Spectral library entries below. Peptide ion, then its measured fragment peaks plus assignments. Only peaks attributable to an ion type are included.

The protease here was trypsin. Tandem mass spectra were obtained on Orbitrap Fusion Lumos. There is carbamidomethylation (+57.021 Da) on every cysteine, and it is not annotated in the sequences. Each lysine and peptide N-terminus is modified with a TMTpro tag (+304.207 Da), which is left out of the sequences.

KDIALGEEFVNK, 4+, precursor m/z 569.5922
1) 120.081 / 36 immonium F
2) 187.071 / 4 internal GE
3) 241.081 / 1 internal EE-H2O
4) 259.092 / 1 internal EE
5) 300.155 / 2 internal DIA
6) 305.214 / 9 intact tag
7) 316.114 / 2 internal GEE
8) 369.262 / 1 b1 2+
9) 426.775 / 19 b2 2+
10) 451.319 / 32 y1
11) 483.317 / 16 b3 2+
12) 518.835 / 53 b4 2+
13) 548.335 / 10 y2-NH3
14) 565.362 / 68 y2
15) 575.377 / 37 b5 2+
16) 603.888 / 36 b6 2+
17) 664.429 / 15 y3
18) 668.409 / 62 b7 2+
19) 723.923 / 3 b8-H2O 2+
20) 732.930 / 100 b8 2+
21) 806.465 / 14 b9 2+
22) 811.498 / 3 y4
23) 852.550 / 2 b2
Probability: 0.99

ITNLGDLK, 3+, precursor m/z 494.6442
1) 282.705 / 3 y2 2+
2) 286.139 / 5 internal LGD
3) 305.213 / 12 intact tag
4) 390.303 / 9 a1
5) 418.297 / 44 b1
6) 451.319 / 96 y1
7) 501.335 / 12 b2-H2O
8) 519.345 / 21 b2
9) 564.402 / 27 y2
10) 605.393 / 10 a3
11) 615.377 / 8 b3-H2O
12) 633.387 / 100 b3
13) 661.420 / 2 y3-H2O
14) 679.429 / 15 y3
15) 718.446 / 3 y4-H2O
16) 736.450 / 22 y4
17) 746.474 / 5 b4
18) 786.465 / 3 b5-NH3
19) 803.491 / 3 b5
20) 901.492 / 5 b6-NH3
21) 918.519 / 24 b6
Probability: 0.99

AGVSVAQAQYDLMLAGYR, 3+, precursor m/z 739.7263
1) 305.213 / 16 intact tag
2) 376.251 / 21 b1
3) 395.203 / 19 y3
4) 433.273 / 21 b2
5) 466.240 / 26 y4
6) 532.340 / 46 b3
7) 579.323 / 28 y5
8) 601.361 / 79 b4-H2O
9) 619.372 / 100 b4
10) 690.447 / 16 a5
11) 718.441 / 70 b5
12) 789.476 / 50 b6
13) 823.447 / 37 y7
14) 824.450 / 38 y7 isotope
15) 917.538 / 20 b7
16) 938.474 / 34 y8
17) 988.572 / 10 b8
18) 1101.536 / 32 y9
19) 1229.596 / 16 y10
20) 1230.599 / 22 y10 isotope
21) 1231.600 / 22 y10 2nd isotope
22) 1300.638 / 17 y11
Probability: 0.99

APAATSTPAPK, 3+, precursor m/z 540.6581
1) 141.102 / 8 internal PA-CO
2) 169.097 / 8 internal PA
3) 274.690 / 41 y2 2+
4) 305.214 / 6 intact tag
5) 310.209 / 3 y3 2+
6) 348.256 / 4 a1
7) 376.251 / 41 b1
8) 400.252 / 1 y5-H2O 2+
9) 451.320 / 19 y1
10) 516.346 / 3 a3
11) 544.341 / 50 b3
12) 548.372 / 100 y2
13) 587.382 / 4 a4
14) 615.378 / 40 b4
15) 619.409 / 10 y3
16) 698.411 / 4 b5-H2O
17) 785.447 / 13 b6-H2O
18) 803.456 / 5 b6
19) 876.512 / 2 a7
20) 886.494 / 6 b7-H2O
21) 904.505 / 5 b7
Probability: 0.99

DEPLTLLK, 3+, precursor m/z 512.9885
1) 187.144 / 7 internal LT-CO
2) 215.139 / 4 internal LT
3) 305.215 / 7 intact tag
4) 420.241 / 22 b1
5) 451.320 / 84 y1
6) 521.288 / 10 a2
7) 531.276 / 4 b2-H2O
8) 549.283 / 100 b2
9) 564.403 / 54 y2
10) 646.338 / 13 b3
11) 677.488 / 9 y3
12) 731.425 / 11 a4
13) 759.419 / 24 b4
14) 778.534 / 6 y4
15) 842.457 / 28 b5-H2O
16) 860.469 / 10 b5
17) 973.558 / 4 b6
Probability: 0.99